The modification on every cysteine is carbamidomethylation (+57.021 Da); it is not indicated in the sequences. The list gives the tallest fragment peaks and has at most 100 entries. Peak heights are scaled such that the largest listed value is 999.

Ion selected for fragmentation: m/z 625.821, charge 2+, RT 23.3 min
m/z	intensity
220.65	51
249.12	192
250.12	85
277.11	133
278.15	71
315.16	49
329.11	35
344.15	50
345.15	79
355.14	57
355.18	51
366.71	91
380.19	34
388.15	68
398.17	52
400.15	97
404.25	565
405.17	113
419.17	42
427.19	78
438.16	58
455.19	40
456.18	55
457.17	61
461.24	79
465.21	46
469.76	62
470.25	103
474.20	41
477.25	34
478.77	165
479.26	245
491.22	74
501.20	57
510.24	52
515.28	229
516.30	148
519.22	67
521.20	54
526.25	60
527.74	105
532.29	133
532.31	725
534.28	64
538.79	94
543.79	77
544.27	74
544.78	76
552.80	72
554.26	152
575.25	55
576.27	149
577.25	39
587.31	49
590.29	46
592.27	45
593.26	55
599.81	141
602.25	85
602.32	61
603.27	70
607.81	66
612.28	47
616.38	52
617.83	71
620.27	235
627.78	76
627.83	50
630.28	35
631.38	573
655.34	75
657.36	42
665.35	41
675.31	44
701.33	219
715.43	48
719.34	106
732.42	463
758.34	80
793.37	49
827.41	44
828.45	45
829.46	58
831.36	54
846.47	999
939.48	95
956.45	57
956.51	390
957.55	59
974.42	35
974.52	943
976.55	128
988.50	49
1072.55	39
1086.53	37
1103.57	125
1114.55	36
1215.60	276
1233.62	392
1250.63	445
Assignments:
m/z 249.12: a2+
m/z 277.11: b2+
m/z 315.16: NTV internal
m/z 366.71: y7++
m/z 388.15: b3-NH3+
m/z 404.25: y4+
m/z 405.17: b3+
m/z 478.77: y9-H2O++
m/z 479.26: y9-NH3++
m/z 491.22: a4+
m/z 515.28: y5-NH3+
m/z 519.22: b4+
m/z 532.31: y5+
m/z 543.79: y10-NH3++
m/z 592.27: a5+
m/z 602.25: b5-H2O+
m/z 620.27: b5+
m/z 631.38: y6+
m/z 701.33: b6-H2O+
m/z 719.34: b6+
m/z 732.42: y7+
m/z 828.45: y8-H2O+
m/z 846.47: y8+
m/z 956.51: y9-H2O+
m/z 974.42: b9-NH3+
m/z 974.52: y9+
m/z 1086.53: b10-H2O+
m/z 1103.57: y10+
m/z 1250.63: precursor+
Ranked matches:
  FEQNTVQGSIK (0.99)
Theoretical neutral mass: 1249.6303 Da | Share of listed intensity explained: 59% | Backbone bonds with an ion: 7 of 10 | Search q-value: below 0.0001 | Taxon: Flavobacterium johnsoniae | Observed mass: 1249.627 Da | Order not shown by the fragments: G8-K11

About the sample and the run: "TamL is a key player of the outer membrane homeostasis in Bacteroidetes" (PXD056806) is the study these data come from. Sample species: Flavobacterium johnsoniae. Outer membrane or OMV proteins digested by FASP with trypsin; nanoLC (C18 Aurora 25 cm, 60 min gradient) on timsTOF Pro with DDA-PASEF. Conditions of this sample: medium: CYE medium. Protease used: trypsin. Instrument | timsTOF Pro.